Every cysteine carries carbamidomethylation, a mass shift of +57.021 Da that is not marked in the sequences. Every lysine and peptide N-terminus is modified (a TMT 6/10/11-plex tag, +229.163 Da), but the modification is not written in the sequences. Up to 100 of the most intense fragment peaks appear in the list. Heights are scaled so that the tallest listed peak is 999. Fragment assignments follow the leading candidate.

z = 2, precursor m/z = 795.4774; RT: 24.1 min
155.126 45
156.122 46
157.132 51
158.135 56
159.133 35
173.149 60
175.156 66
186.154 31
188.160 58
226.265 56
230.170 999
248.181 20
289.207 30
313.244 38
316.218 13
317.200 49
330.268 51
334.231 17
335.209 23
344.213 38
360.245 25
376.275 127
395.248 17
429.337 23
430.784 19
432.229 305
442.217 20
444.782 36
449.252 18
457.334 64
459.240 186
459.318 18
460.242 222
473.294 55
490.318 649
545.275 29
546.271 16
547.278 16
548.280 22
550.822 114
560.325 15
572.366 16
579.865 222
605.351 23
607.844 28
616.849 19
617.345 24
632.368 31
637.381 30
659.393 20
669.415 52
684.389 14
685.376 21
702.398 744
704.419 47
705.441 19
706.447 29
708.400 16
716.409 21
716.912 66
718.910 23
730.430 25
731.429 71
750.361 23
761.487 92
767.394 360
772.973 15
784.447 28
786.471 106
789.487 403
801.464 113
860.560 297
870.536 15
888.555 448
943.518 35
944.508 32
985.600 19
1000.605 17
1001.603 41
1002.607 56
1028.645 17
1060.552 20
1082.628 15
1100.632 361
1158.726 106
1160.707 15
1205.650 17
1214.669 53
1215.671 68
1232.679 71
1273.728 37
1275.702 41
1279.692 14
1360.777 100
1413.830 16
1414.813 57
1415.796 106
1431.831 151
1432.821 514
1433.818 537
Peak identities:
376.275 y_1
490.318 y_2
605.351 y_3
702.398 y_4
801.464 y_5
1158.726 y_6
579.865 y_6(2+)
637.381 y_7(2+)
317.200 b_1
432.229 b_2
789.487 b_3
888.555 b_4
444.782 b_4(2+)
985.600 b_5
1100.632 b_6
550.822 b_6(2+)
1214.669 b_7
607.844 b_7(2+)
473.294 y_2-NH3
684.389 y_4-H2O
685.376 y_4-NH3
784.447 y_5-NH3
870.536 b_4-H2O
1082.628 b_6-H2O
289.207 a_1
761.487 a_3
860.560 a_4
786.471 precursor-H2O(2+)
429.337 internal KV-CO
457.334 internal KV
669.415 internal DKVP
230.170 tag ion
1215.671 b_7+i
Peptide: SDKVPDNK - 99%
Modifications: only the fixed ones
Chemical formula: C61[13C]12H123N14[15N]3O21
Calculated mass: 1588.9393 Da
Precursor error: +0.6 ppm
Explained intensity: 59%
Bonds covered: 7 of 7
Protein: Coatomer subunit gamma-1 (COPG1, Q9Y678)
Residues: 816-823

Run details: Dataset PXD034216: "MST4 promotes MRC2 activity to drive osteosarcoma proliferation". Source organism: Homo sapiens. The sample: strain: SaOS-2; material: osteosarcoma cells; tmt mix: MST4 overexpression and empty vector control, three replicates each. The peptides result from digestion with trypsin. Precursors were fragmented using HCD; instrument: Orbitrap Fusion.